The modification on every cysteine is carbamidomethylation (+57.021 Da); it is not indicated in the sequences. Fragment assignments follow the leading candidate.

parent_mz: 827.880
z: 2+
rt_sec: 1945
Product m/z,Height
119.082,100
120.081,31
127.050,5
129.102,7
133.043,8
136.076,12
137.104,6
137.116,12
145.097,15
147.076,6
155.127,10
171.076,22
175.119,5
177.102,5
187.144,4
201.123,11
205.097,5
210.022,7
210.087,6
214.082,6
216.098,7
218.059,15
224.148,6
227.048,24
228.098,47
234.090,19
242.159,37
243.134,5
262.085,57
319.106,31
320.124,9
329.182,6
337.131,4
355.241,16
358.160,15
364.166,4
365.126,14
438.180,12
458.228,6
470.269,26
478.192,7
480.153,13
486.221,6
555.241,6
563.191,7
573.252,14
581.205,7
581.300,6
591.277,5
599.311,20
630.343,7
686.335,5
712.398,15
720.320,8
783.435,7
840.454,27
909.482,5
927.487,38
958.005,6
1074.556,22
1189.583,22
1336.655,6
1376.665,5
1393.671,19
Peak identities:
155.127	y1
242.159	y2
355.241	y3
470.269	y4
599.311	y5
712.398	y6
783.435	y7
840.454	y8
927.487	y9
1074.556	y10
1189.583	y11
1336.655	y12
1393.671	y13
262.085	b2
319.106	b3
581.205	b5
137.116	y1-H2O
224.148	y2-H2O
581.300	y5-H2O
909.482	y9-H2O
563.191	b5-H2O
234.090	a2
177.102	internal-GF-CO
201.123	internal-IS
205.097	internal-GF
216.098	internal-SGA
218.059	internal-CG
243.134	internal-LE
320.124	internal-GFD
329.182	internal-SGAL
358.160	internal-LED
365.126	internal-CGF
480.153	internal-CGFD
120.081	F immonium
133.043	C(cam) immonium
Candidate peptides:
1) TCGFDFSGALEDISK(+8.01) | 99%
Theoretical neutral mass: 1653.7436 Da
Matched intensity: 60%
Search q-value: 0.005
Species: Mus musculus
Observed mass: 1653.745 Da
Order not shown by the fragments: T1-C2

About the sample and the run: Source species: Mus musculus. Differentiated mouse C2C12 myotubes were pulse-labelled with heavy SILAC amino acids for 6 or 7 hours. Mitochondrial complexes were separated by blue native PAGE and the gel was cut into 48 slices, to measure protein exchange rates within mitochondrial complexes. Sample conditions: strain: C2C12; material: differentiated myotubes, mitochondrial fraction; treatment: pulsed SILAC heavy arginine and lysine; time: 6 hours labelling. Protease for the digest: trypsin. The spectra come from Q Exactive, and fragmentation was by HCD.